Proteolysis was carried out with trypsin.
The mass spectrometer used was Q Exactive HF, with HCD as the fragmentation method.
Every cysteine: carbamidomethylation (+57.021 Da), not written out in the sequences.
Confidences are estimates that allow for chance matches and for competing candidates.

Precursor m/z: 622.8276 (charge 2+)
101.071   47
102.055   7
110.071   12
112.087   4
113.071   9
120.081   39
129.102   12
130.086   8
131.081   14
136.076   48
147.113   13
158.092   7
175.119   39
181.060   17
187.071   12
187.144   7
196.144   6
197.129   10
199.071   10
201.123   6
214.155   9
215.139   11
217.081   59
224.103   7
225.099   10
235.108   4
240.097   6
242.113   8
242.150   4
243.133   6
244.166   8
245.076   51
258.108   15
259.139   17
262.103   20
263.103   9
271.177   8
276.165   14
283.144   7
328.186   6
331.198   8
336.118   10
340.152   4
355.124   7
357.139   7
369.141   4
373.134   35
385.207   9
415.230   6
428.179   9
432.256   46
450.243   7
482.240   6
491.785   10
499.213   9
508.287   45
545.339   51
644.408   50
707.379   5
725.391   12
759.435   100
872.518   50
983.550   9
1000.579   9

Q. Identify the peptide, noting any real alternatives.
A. DEQIDVLGVTR
ID confidence: 99%

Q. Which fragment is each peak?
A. 101.071 imm Q; 102.055 imm E; 112.087 imm R-NH3; 158.092 y1-NH3+; 175.119 y1+; 201.123 internal VT; 214.155 internal QI-CO; 217.081 a2+; 240.097 internal EQ-H2O; 242.150 internal QI; 245.076 b2+; 258.108 internal EQ; 259.139 y2-NH3+; 276.165 y2+; 328.186 internal IDV; 355.124 b3-H2O+; 373.134 b3+; 385.207 internal DVLG; 415.230 y4-NH3+; 432.256 y4+; 491.785 y9-H2O++; 545.339 y5+; 644.408 y6+; 759.435 y7+; 872.518 y8+; 983.550 y9-NH3+; 1000.579 y9+